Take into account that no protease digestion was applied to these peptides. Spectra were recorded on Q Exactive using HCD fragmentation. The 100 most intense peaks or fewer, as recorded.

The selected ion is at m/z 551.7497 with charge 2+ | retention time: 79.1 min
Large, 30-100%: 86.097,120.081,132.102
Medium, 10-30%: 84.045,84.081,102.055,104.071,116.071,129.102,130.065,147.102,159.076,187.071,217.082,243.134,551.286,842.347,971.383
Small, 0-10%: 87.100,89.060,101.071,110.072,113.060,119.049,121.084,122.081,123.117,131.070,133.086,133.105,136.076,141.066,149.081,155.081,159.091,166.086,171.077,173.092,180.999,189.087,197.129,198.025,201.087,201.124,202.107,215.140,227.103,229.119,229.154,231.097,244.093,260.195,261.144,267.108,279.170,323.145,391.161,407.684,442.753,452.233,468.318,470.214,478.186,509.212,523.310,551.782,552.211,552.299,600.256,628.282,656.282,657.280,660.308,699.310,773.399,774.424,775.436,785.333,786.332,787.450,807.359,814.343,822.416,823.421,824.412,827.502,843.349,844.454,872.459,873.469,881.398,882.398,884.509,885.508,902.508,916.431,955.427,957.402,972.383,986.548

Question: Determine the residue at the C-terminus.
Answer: L/I, leucine or isoleucine.

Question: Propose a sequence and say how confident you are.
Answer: GEGQHFWEI
Est. probability: 0.98

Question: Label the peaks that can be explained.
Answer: imm E-H2O = 84.045; imm L/I = 86.097; imm L/I iso1 = 87.100; imm Q = 101.071; imm E = 102.055; imm H = 110.072; imm F = 120.081; imm F iso1 = 121.084; y(1) = 132.102; y(1) iso1 = 133.105; a(2) = 159.076; imm W = 159.091; b(2) = 187.071; y(2)-H2O = 243.134; b(3) = 244.093; y(2) = 261.144; GQH internal = 323.145; GQHF internal = 470.214; b(5) = 509.212; HFWE internal = 600.256; a(6) = 628.282; b(6) = 656.282; b(6) iso1 = 657.280; b(7) = 842.347; b(7) iso1 = 843.349; y(7) = 916.431; b(8) = 971.383; b(8) iso1 = 972.383

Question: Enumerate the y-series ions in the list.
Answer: y1, y2 and y7.

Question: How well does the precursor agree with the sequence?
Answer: We calculate m/z 551.7513, so the error is -2.8 ppm.

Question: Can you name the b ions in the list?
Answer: b2, b3, b5, b6, b7 and b8.

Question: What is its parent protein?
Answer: SPRY domain-containing SOCS box protein 3 (SPSB3, Q6PJ21), residues 145 to 153.